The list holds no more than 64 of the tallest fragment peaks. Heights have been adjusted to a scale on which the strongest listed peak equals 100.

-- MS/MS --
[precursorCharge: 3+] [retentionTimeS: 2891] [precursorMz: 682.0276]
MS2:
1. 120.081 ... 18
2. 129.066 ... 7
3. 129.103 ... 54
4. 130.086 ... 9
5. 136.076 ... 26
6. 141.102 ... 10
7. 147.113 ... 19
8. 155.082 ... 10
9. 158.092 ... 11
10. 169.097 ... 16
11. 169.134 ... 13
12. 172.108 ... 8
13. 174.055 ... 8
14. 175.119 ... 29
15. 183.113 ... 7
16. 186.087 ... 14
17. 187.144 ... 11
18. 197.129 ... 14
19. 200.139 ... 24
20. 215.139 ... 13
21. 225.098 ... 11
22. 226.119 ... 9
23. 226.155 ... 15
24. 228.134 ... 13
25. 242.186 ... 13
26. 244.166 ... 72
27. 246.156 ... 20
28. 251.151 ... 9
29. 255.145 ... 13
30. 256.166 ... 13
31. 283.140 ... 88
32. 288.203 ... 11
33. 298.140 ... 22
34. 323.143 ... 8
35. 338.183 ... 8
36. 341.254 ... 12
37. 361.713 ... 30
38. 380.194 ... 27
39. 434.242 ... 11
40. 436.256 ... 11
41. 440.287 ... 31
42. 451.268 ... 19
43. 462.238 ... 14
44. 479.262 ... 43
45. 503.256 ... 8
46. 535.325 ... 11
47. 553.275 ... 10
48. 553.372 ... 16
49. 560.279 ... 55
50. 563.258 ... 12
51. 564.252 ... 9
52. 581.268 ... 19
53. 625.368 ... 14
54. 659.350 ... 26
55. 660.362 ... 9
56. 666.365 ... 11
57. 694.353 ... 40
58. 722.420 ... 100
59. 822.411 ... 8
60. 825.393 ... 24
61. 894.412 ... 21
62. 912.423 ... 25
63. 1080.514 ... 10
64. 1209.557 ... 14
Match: NLESHLMSPAEIPGQPVPK, probability 0.99
PTMs: none; Calculated monoisotopic mass: 2043.0459 Da; Precursor error: +7.4 ppm; Explained intensity: 58%; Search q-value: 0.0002; Measured neutral mass: 2043.061 Da; Order not shown by the fragments: N1-L2, E3-H5, P9-A10, G14-Q15, P16-V17
Fragment ions:
- 147.113: y1
- 244.166: y2
- 440.287: y4
- 625.368: y6
- 722.420: y7
- 361.713: y7^2
- 228.134: b2
- 581.268: b5
- 694.353: b6
- 825.393: b7
- 912.423: b8
- 1080.514: b10
- 1209.557: b11
- 129.103: y1-18
- 130.086: y1-17
- 226.155: y2-18
- 563.258: b5-18
- 894.412: b8-18
- 200.139: a2
- 553.275: a5
- 283.140: int PGQ
- 298.140: int PAE
- 338.183: int SHL
- 380.194: int PGQP
- 479.262: int PGQPV

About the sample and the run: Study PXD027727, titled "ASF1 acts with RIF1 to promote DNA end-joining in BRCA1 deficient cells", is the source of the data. The material is from Homo sapiens. Conditions of this sample: strain: HEK293T; material: cells; genotype: overexpression of SFB-tagged ASF1B; treatment: bait: SFB-ASF1B; extract: tandem affinity purification. Digestion was done with trypsin. Peptides were fragmented with HCD and the spectra were recorded on Q Exactive HF.